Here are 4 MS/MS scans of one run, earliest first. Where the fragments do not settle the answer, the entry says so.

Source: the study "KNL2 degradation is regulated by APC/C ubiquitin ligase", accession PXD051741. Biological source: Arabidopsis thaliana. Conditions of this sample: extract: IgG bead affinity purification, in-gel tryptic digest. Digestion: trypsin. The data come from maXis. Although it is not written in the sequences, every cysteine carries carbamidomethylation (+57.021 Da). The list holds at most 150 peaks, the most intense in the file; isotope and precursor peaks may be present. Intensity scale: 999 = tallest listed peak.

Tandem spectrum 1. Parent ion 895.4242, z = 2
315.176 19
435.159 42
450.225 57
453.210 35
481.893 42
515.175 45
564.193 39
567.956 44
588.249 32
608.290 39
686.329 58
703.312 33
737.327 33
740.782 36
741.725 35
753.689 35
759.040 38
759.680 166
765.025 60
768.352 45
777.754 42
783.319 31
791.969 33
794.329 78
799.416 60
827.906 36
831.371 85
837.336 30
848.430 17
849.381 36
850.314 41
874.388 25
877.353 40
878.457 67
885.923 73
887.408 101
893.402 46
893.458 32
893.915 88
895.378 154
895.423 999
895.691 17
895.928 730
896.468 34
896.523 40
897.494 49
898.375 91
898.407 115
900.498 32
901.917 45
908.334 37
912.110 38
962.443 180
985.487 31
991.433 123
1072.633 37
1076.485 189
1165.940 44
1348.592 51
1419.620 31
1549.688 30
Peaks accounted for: [(991.433, "y9"), (1348.592, "y12"), (1419.620, "y13"), (831.371, "y15 2+"), (686.329, "b6"), (799.416, "b7"), (985.487, "b9"), (895.423, "prec 2+"), (895.928, "prec 2+ isotope")]
Putative peptide: KLEAEDLGEGESEQQK (0.90)
Modifications: none | Elemental formula: C73H120N20O32 | Backbone bonds with an ion: 6 of 15

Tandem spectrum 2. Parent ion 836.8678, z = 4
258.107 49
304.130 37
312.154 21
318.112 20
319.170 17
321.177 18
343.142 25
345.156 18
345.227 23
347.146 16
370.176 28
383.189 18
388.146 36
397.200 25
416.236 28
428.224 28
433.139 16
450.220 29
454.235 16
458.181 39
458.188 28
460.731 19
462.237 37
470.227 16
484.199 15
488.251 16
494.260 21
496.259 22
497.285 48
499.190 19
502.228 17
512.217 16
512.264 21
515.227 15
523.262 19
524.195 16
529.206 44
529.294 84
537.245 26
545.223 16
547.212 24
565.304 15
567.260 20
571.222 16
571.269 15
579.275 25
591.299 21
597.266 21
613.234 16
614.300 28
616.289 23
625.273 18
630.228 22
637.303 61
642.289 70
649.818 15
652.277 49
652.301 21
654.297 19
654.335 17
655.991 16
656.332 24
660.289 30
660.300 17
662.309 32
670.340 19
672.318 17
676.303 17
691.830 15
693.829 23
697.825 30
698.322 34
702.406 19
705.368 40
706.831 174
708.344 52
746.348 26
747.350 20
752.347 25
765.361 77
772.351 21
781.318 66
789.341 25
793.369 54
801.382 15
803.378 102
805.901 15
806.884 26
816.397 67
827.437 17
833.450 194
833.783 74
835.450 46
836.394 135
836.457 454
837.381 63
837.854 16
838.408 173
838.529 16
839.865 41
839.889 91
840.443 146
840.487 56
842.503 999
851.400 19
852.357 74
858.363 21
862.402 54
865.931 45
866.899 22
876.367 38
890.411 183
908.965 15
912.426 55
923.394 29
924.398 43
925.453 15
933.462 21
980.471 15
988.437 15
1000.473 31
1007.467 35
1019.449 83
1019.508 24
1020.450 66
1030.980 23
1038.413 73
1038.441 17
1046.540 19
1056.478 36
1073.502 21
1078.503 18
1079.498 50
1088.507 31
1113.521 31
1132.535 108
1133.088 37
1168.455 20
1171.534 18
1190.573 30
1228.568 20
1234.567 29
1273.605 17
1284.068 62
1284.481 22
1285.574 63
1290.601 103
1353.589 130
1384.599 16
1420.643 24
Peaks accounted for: [(450.220, "y4"), (537.245, "y5"), (652.277, "y6"), (781.318, "y7"), (852.357, "y8"), (923.394, "y9"), (1038.413, "y10"), (1284.481, "y12"), (397.200, "b4"), (1019.508, "b9"), (616.289, "b11 2+"), (816.397, "b15 2+"), (865.931, "b16 2+"), (980.471, "b18 2+"), (1030.980, "b19 2+"), (1088.507, "b20 2+"), (1079.498, "b20-H2O 2+")]
Putative peptide: APVEVKEEHPDGLTEVNDTDMDAAEDSSDTK (0.90)
Modifications: none | Elemental formula: C136H214N36O60S | Backbone bonds with an ion: 15 of 30

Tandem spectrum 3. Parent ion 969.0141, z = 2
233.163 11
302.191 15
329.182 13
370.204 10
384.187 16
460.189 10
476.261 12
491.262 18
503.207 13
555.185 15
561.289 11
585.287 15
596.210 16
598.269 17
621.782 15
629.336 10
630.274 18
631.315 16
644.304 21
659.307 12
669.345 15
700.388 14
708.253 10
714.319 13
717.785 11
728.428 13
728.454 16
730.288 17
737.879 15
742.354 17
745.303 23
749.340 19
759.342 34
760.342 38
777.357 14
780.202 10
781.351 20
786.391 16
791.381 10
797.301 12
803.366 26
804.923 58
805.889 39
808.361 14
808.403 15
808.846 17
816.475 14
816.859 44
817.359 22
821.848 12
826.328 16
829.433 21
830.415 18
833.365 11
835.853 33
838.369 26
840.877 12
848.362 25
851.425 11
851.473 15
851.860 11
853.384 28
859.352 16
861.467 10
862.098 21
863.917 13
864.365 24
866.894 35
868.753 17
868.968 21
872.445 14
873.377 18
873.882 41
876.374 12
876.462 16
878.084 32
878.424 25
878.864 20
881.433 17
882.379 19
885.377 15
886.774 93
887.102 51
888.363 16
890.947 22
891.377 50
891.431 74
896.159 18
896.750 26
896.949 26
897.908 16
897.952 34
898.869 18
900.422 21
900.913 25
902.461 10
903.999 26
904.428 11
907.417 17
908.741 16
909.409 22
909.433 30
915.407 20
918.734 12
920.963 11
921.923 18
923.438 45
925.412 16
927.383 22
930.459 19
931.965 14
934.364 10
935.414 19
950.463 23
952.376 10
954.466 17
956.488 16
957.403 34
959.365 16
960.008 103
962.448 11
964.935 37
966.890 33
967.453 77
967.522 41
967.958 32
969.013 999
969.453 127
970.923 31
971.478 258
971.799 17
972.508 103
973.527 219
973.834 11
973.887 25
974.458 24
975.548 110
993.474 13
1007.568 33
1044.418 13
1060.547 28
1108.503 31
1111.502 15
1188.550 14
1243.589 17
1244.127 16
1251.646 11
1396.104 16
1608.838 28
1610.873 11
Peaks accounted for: [(851.473, "y7"), (1007.568, "y9"), (1251.646, "y11"), (1608.838, "y14"), (804.923, "y14 2+"), (868.968, "y15 2+"), (329.182, "b3"), (930.459, "b8"), (902.461, "a8"), (960.008, "prec-H2O 2+"), (969.013, "prec 2+")]
Putative peptide: EAKPFIEDGVHAQNLIR (0.90)
Modifications: none | Elemental formula: C86H137N25O26 | Backbone bonds with an ion: 5 of 16

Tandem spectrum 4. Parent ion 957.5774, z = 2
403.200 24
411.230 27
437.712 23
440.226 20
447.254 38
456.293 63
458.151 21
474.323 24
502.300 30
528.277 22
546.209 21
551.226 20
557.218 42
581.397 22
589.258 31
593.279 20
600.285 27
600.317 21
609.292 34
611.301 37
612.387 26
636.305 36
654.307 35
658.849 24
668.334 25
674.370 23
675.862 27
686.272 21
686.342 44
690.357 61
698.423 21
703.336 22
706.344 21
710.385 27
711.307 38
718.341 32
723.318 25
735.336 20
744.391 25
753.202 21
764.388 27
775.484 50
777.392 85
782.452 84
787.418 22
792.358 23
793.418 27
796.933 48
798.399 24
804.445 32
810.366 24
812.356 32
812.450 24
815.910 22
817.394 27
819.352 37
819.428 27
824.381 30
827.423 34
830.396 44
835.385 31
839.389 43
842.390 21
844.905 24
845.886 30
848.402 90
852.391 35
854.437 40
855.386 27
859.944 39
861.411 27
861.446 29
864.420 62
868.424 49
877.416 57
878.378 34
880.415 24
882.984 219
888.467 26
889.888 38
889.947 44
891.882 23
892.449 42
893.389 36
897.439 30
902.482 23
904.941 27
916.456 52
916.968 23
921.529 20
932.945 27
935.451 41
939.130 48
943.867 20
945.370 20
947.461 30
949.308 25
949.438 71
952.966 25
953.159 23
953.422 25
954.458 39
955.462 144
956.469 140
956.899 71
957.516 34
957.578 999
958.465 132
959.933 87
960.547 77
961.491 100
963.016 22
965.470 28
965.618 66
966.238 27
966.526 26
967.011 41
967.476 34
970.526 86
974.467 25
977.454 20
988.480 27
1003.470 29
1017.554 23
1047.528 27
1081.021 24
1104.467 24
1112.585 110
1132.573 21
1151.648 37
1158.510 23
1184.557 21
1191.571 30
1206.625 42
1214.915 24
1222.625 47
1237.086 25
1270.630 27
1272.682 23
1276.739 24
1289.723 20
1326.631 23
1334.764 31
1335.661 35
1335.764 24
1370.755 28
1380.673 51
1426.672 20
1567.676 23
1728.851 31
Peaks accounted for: [(456.293, "y4"), (965.618, "y9"), (1276.739, "y12"), (581.397, "b5"), (775.484, "b7"), (957.578, "prec 2+")]
Putative peptide: LIQLLGHSSPSVLIPALR (0.60)